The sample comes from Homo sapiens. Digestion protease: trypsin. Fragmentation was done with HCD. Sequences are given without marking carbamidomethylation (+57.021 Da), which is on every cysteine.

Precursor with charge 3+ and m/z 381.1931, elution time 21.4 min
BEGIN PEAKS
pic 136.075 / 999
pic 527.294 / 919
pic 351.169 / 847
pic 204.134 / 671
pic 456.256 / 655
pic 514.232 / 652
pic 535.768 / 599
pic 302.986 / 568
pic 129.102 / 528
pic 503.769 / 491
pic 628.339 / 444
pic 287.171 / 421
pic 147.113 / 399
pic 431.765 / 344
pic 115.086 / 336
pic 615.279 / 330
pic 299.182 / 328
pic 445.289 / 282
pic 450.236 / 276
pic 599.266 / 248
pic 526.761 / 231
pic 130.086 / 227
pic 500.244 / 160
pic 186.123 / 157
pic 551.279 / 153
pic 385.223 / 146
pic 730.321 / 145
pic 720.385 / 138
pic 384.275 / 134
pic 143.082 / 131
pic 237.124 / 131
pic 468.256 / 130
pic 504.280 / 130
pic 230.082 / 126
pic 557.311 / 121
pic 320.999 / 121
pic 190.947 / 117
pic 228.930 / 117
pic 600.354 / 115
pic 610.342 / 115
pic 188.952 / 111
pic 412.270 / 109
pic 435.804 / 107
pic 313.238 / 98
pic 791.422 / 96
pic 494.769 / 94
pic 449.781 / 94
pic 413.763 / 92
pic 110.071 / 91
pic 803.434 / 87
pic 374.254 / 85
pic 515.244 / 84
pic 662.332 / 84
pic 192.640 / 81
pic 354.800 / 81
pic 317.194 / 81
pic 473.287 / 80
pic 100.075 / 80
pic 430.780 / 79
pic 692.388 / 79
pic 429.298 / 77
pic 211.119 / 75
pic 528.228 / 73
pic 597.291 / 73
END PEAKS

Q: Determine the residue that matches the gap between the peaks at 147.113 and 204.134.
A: The gap is 57.021, which matches glycine (G), residue mass 57.021.

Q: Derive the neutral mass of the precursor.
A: That works out to 1140.557 Da: (m/z − 1.00728) × 3.

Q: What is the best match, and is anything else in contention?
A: AARLDTYM[Oxidation]GK
Assignment confidence: high
Alternatives: n/a

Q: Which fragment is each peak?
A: {"115.09": "a2", "129.10": "y1-H2O", "130.09": "y1-NH3", "136.08": "Imm-Y", "143.08": "b2", "147.11": "y1", "186.12": "y2-H2O", "204.13": "y2", "287.17": "y3-CH4SO", "299.18": "b3", "351.17": "y3", "412.27": "b4", "450.24": "y4-CH4SO", "456.26": "int ARLD", "500.24": "y8^2+", "503.77": "y9-CH4SO^2+", "514.23": "y4", "526.76": "y9-H2O^2+", "527.29": "b5", "535.77": "y9^2+", "551.28": "y5-CH4SO", "615.28": "y5", "628.34": "b6"}

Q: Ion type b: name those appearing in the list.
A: b2, b3, b4, b5 and b6.

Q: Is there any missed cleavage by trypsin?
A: The enzyme failed to cut after R3, giving a count of 1.

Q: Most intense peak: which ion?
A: The ion Imm-Y accounts for m/z 136.075: the immonium ion of tyrosine.